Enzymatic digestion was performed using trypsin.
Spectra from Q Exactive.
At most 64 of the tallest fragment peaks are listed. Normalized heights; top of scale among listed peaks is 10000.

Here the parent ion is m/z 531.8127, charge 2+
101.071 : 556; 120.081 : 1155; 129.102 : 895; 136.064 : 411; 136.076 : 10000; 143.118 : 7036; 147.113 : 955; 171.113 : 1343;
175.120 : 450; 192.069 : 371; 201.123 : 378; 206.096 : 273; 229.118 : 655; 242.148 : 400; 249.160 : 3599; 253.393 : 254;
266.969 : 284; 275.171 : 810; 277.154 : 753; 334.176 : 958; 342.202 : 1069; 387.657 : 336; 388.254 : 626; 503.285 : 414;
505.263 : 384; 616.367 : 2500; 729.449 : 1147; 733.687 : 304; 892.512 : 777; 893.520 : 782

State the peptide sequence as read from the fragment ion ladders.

Taking the precursor at m/z 531.8127 with its charge of 2+, we get a neutral mass of 1061.611 Da.

Reading the y ions from the C-terminus, with water plus a proton (19.018) as the start:
y1 147.113: +128.095 = K
y2 275.171: +128.058 = Q
y3 388.254: +113.083 = L/I
y4 503.285: +115.031 = D
y5 616.367: +113.082 = L/I
y6 729.449: +113.082 = L/I
y7 892.512: +163.063 = Y
Remaining mass between the last y ion and MH+: 170.11 = possibly A + V, or G + L/I (order not shown)

b ions: N-terminus first, starting mass one proton (1.007):
b2 171.113: +170.106 = possibly A + V, or G + L/I (order not shown)
b3 334.176: +163.063 = Y

Partial sequence: <gap 170.106>YLLDLQK. Each L may be isoleucine.

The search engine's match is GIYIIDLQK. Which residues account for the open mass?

Gap 170.106 -> GI (170.106)
Calculated mass 1061.612 Da; observed 1061.611 Da.

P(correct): 99%
Peak identities: 101.071 -> immonium Q | 129.102 -> y1-H2O | 136.076 -> immonium Y | 143.118 -> a2 | 147.113 -> y1 | 171.113 -> b2 | 201.123 -> int(ID-CO) | 229.118 -> int(ID) | 242.148 -> int(LQ) | 249.160 -> int(IY-CO) | 275.171 -> y2 | 277.154 -> int(IY) | 334.176 -> b3 | 342.202 -> int(IID) | 388.254 -> y3 | 503.285 -> y4 | 505.263 -> int(YIID) | 616.367 -> y5 | 729.449 -> y6 | 892.512 -> y7 | 893.520 -> y7 13C